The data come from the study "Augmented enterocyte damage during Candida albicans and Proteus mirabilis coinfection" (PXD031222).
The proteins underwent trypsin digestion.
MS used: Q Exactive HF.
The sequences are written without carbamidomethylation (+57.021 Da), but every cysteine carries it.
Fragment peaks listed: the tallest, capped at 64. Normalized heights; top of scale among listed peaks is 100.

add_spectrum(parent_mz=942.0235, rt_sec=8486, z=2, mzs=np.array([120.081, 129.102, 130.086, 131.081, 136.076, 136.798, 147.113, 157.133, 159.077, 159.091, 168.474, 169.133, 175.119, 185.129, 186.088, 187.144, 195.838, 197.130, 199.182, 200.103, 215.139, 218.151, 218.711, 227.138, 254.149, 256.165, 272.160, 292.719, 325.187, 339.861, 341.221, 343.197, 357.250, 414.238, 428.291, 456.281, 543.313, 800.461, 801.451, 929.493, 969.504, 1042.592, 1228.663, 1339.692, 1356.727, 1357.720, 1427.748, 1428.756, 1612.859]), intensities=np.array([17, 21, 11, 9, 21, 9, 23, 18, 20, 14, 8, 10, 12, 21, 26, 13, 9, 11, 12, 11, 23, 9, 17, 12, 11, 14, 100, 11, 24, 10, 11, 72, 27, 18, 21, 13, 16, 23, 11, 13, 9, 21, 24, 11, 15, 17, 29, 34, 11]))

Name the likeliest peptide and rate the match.
#1 SALAIAQWLETRPEVAK [99%]

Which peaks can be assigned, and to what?
129.102 -> y1-H2O | 130.086 -> y1-NH3 | 131.081 -> a2 | 147.113 -> y1 | 157.133 -> internal-AL-CO | 159.077 -> b2 | 159.091 -> W immonium | 185.129 -> internal-AL | 200.103 -> internal-AQ | 218.151 -> y2 | 254.149 -> b3-H2O | 256.165 -> internal-ALA | 272.160 -> b3 | 325.187 -> b4-H2O | 343.197 -> b4 | 456.281 -> b5 | 543.313 -> y5 | 800.461 -> y7 | 929.493 -> y8 | 1042.592 -> y9 | 1228.663 -> y10 | 1339.692 -> y11-NH3 | 1356.727 -> y11 | 1357.720 -> y11 M+1 | 1427.748 -> y12 | 1428.756 -> y12 M+1

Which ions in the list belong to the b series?
b2, b3, b4 and b5.